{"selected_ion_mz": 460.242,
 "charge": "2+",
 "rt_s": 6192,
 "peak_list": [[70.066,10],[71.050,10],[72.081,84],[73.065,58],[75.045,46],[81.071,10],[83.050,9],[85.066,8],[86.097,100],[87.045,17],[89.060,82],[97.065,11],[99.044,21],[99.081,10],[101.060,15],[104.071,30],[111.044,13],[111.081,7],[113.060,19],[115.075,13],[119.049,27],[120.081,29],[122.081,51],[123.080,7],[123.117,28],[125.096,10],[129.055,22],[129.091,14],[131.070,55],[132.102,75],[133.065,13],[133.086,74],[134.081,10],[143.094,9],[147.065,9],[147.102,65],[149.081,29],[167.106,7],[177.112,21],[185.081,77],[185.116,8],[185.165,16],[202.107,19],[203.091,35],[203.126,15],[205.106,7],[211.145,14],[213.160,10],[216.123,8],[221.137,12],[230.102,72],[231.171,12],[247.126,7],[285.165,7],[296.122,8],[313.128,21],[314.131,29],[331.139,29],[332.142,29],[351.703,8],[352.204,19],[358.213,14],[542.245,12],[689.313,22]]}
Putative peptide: SEDPLFVL 85%
Modified residues: none | Formula: C43H66N8O14 | Theoretical neutral mass: 918.4698 Da | Explained intensity: 22% | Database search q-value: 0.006 | Protein: DNA polymerase delta catalytic subunit (POLD1, P28340) | Order not shown by the fragments: S1-L5
Fragment matches: imm P at 70.066, imm V at 72.081, imm L/I at 86.097, imm F at 120.081, y1 at 132.102, y2-H2O at 213.160, y2 at 231.171, int. PLF at 358.213, b5 at 542.245, b6 at 689.313

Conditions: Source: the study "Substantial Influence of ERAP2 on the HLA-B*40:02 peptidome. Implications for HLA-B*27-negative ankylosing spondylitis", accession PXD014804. The sample originates from Homo sapiens. Sample details: strain: HMy2.C1R transfected with HLA-B*40:02; material: B lymphoblastoid cells; extract: HLA class I-bound peptides (W6/32 immunoaffinity, acid elution). The spectra come from peptides that were not subjected to protease digestion. For these measurements the instrument was Q Exactive and fragmentation was done by HCD.